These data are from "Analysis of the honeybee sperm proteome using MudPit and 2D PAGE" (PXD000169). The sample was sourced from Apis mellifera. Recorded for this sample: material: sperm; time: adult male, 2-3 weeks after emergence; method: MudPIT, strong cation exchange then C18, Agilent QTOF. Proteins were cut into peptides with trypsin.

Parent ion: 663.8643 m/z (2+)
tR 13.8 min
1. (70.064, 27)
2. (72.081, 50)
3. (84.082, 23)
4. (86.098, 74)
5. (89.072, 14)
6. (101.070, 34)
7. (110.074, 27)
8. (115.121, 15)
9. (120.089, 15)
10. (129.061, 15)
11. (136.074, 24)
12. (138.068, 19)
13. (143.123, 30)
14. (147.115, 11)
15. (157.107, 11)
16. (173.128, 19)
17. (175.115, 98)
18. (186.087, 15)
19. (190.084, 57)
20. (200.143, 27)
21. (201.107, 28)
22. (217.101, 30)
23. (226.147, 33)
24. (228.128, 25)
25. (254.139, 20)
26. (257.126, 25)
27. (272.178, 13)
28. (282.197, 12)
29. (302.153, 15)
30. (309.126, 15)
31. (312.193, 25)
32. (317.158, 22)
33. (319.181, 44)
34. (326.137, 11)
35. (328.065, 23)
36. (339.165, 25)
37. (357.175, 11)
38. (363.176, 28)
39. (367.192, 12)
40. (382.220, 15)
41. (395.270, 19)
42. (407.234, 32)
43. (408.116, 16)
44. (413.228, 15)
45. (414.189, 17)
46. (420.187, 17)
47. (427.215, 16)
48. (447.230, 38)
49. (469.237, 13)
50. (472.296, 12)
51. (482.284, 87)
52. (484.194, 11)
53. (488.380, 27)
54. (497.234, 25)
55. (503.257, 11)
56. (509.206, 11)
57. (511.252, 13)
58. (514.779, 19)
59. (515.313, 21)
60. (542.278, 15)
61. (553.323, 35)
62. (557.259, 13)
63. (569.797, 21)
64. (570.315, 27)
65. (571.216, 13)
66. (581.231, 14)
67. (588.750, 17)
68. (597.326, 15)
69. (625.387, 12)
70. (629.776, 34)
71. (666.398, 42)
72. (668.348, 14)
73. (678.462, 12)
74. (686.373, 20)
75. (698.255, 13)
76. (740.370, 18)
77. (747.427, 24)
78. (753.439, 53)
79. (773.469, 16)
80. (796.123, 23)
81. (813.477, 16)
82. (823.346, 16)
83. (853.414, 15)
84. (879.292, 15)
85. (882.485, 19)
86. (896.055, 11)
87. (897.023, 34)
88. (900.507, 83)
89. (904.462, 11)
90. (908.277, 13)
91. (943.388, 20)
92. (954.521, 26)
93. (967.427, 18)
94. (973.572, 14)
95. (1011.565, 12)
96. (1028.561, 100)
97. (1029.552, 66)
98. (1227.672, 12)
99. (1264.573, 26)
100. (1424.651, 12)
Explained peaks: 175.115 [y1+]; 482.284 [y4+]; 553.323 [y5+]; 666.398 [y6+]; 753.439 [y7+]; 900.507 [y8+]; 1028.561 [y10+]; 514.779 [y10++]; 1227.672 [y12+]; 427.215 [b5+]; 157.107 [y1-H2O+]; 882.485 [y8-H2O+]; 954.521 [y9-NH3+]; 1011.565 [y10-NH3+]; 569.797 [y11-H2O++]; 570.315 [y11-NH3++]; 339.165 [b4-NH3+]; 557.259 [b6-NH3+]; 143.123 [a2+]; 257.126 [internal-AQG]; 72.081 [immonium V]; 86.098 [immonium L/I]; 101.070 [immonium Q]; 110.074 [immonium H]; 1029.552 [y10+ isotope]
Putative peptide: VAQGAFSIAGIHR
Certainty: 99%
Molecular formula: C59H95N19O16
Theoretical neutral mass: 1325.7204 Da
Share of listed intensity explained: 41%
Backbone bonds with an ion: 8 of 12
From protein: Outer dense fiber protein 3 (LOC727524, A0A7M7MW54)
Protein positions: 63-75
Precursor neutral mass: 1325.714 Da